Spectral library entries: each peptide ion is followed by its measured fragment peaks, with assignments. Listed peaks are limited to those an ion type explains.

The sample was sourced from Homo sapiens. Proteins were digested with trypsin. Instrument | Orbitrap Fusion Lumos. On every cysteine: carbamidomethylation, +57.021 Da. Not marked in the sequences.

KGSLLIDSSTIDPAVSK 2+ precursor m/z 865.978
1497.816   0.093 = b15
1398.751   0.118 = b14
1345.721   0.074 = y13
1232.637   0.195 = y12
1230.657   0.649 = b12
1212.643   0.061 = b12-H2O
1119.551   0.204 = y11
1115.629   0.128 = b11
1004.526   0.110 = y10
1002.539   0.085 = b10
727.436   0.147 = b7
616.330   0.106 = y6
612.408   0.171 = b6
584.412   0.073 = a6
501.303   1.000 = y5
499.323   0.150 = b5
481.312   0.064 = b5-H2O
471.329   0.115 = a5
386.240   0.088 = b4
358.244   0.074 = a4
355.198   0.060 = PAVS internal
333.213   0.177 = y3
284.125   0.061 = DPA internal
268.165   0.102 = PAV internal
234.144   0.395 = y2
169.096   0.232 = b2-NH3
147.112   0.095 = y1
ID confidence: 0.99